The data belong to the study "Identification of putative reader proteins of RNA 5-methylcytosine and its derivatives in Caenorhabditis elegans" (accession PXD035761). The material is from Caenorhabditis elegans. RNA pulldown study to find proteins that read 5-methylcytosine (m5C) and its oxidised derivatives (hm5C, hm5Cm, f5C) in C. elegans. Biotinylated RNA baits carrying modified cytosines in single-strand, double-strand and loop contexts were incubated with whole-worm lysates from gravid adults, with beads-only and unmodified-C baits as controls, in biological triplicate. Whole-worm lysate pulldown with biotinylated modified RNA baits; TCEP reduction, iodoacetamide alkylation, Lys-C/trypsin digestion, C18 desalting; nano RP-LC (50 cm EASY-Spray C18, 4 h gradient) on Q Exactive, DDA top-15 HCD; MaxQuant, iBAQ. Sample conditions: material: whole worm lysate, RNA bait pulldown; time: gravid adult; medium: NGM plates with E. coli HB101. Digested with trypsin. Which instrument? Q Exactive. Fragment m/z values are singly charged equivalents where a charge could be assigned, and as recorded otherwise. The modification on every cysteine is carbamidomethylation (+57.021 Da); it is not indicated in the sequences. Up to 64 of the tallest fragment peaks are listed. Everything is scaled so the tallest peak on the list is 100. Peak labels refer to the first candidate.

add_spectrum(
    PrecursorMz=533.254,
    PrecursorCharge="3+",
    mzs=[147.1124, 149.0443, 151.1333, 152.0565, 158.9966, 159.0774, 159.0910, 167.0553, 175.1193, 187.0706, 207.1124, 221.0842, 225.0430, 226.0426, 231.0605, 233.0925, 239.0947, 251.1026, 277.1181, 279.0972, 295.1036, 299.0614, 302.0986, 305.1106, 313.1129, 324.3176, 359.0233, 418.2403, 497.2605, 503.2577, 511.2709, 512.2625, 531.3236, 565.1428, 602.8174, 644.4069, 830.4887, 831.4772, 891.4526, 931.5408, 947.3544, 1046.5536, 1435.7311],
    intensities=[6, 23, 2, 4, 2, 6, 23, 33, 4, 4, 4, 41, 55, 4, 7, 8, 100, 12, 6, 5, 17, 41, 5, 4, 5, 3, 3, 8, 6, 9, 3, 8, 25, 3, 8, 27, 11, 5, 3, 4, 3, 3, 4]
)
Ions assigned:
mz,ion
147.1124,y1 +K
418.2403,y3 +RD
531.3236,y4 +L
644.4069,y5 +I
830.4887,y6 +W
931.5408,y7 +T
1046.5536,y8 +D
602.8174,y10++ +AS
279.0972,b2 +YD
251.1026,a2
302.0986,int DDA
159.0910,immonium W
Suggested sequence: YDDASDTWILRDK
Posterior probability: 99%
Chemical formula: C70H104N18O25
Theoretical neutral mass: 1596.7420 Da
Explained intensity: 25%
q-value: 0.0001
Protein match: DNA repair and recombination protein RAD54-like (csb-1, Q93781)
Taxon: Caenorhabditis elegans
Measured neutral mass: 1596.740 Da